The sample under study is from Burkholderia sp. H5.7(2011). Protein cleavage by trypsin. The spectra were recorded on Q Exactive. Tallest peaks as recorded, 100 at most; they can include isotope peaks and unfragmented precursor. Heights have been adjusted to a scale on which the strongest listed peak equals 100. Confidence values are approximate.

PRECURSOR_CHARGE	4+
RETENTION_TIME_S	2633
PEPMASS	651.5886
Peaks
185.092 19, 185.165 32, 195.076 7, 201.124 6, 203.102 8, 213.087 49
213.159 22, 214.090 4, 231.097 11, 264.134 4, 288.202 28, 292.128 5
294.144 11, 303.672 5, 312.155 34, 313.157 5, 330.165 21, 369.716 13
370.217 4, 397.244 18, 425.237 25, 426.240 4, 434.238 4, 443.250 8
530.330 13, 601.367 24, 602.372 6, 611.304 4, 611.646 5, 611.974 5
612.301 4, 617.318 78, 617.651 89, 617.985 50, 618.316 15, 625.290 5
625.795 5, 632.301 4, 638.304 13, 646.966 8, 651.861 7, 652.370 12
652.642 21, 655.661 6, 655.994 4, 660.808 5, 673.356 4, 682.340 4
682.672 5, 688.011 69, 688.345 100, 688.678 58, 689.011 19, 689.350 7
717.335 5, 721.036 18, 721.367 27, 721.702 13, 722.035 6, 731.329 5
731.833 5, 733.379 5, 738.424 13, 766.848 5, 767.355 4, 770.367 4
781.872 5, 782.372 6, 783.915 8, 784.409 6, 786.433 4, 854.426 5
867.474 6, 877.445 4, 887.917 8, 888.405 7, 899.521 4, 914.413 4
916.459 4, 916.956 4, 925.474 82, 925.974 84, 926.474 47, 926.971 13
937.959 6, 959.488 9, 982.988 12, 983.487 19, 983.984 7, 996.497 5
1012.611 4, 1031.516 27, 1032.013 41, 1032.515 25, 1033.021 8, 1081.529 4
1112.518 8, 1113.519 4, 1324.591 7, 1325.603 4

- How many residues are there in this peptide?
  23 residues long.

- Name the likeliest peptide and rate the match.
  {"ETVIVPDPADRATIEEEHALELR": "99%"}

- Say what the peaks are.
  {"185.165": "VI-28 internal", "201.124": "TV internal", "203.102": "a2", "213.087": "b2-18", "213.159": "VI internal", "214.090": "b2-18 M+1", "231.097": "b2", "288.202": "y2", "312.155": "b3-18", "313.157": "b3-18 M+1", "330.165": "b3", "369.716": "y6(2+)", "370.217": "y6(2+) M+1", "425.237": "b4-18", "426.240": "b4-18 M+1", "434.238": "y7(2+)", "443.250": "b4", "530.330": "y4", "601.367": "y5", "602.372": "y5 M+1", "611.304": "y10-17(2+)", "617.318": "y16(3+)", "617.651": "y16(3+) M+1", "617.985": "y16(3+) M+2", "618.316": "y16(3+) M+3", "655.661": "y17(3+)", "655.994": "y17(3+) M+1", "688.011": "y18(3+)", "688.345": "y18(3+) M+1", "688.678": "y18(3+) M+2", "689.011": "y18(3+) M+3", "721.036": "y19(3+)", "721.367": "y19(3+) M+1", "721.702": "y19(3+) M+2", "722.035": "y19(3+) M+3", "738.424": "y6", "783.915": "y13(2+)", "867.474": "y7", "916.459": "y16-18(2+)", "916.956": "y16-18(2+) M+1", "925.474": "y16(2+)", "925.974": "y16(2+) M+1", "926.474": "y16(2+) M+2", "926.971": "y16(2+) M+3", "982.988": "y17(2+)", "983.487": "y17(2+) M+1", "983.984": "y17(2+) M+2", "1031.516": "y18(2+)", "1032.013": "y18(2+) M+1", "1032.515": "y18(2+) M+2", "1033.021": "y18(2+) M+3"}

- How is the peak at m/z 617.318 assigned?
  The signal at m/z 617.318 is annotated y16(3+): the last 16 residues (PADRATIEEEHALELR), charge 3+.

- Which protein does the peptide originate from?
  RNA polymerase-binding transcription factor DksA (dksA, A0A081V866, Burkholderia cepacia), residues 52 to 74; it is shared, with other genes numbering 1.

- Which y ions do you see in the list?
  y2, y4, y5, y6, y7, y13, y16, y17, y18 and y19.